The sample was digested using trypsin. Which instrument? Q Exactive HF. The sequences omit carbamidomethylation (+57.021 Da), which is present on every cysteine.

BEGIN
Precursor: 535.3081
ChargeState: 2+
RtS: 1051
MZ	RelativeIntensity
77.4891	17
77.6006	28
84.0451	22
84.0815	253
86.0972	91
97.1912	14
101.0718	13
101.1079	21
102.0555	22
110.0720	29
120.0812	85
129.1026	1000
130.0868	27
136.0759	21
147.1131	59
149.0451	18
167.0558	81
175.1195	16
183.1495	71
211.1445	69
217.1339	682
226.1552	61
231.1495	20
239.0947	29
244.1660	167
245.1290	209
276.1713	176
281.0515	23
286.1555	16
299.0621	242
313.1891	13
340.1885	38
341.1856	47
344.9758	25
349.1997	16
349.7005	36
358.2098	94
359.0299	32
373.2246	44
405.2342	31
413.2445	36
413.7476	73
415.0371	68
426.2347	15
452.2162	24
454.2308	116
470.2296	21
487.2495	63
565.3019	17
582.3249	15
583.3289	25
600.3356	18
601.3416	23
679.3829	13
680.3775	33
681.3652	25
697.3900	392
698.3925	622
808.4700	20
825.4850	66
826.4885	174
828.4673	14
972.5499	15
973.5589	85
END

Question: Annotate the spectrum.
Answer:
m/z 84.0451: imm. E-H2O
m/z 84.0815: imm. K-NH3
m/z 86.0972: imm. L/I
m/z 101.1079: imm. K
m/z 102.0555: imm. E
m/z 120.0812: imm. F
m/z 129.1026: y1-H2O
m/z 130.0868: y1-NH3
m/z 147.1131: y1
m/z 217.1339: a2
m/z 226.1552: y2-H2O
m/z 244.1660: y2
m/z 245.1290: b2
m/z 340.1885: PIE internal
m/z 341.1856: y3-NH3
m/z 349.1997: y6++
m/z 358.2098: y3
m/z 373.2246: b3
m/z 413.2445: y7++
m/z 454.2308: PIEN internal
m/z 470.2296: y4-NH3
m/z 487.2495: y4
m/z 582.3249: y5-H2O
m/z 600.3356: y5
m/z 679.3829: y6-H2O
m/z 697.3900: y6
m/z 825.4850: y7
m/z 972.5499: y8

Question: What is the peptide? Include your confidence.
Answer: PFKPIENPK
Assignment confidence: 99%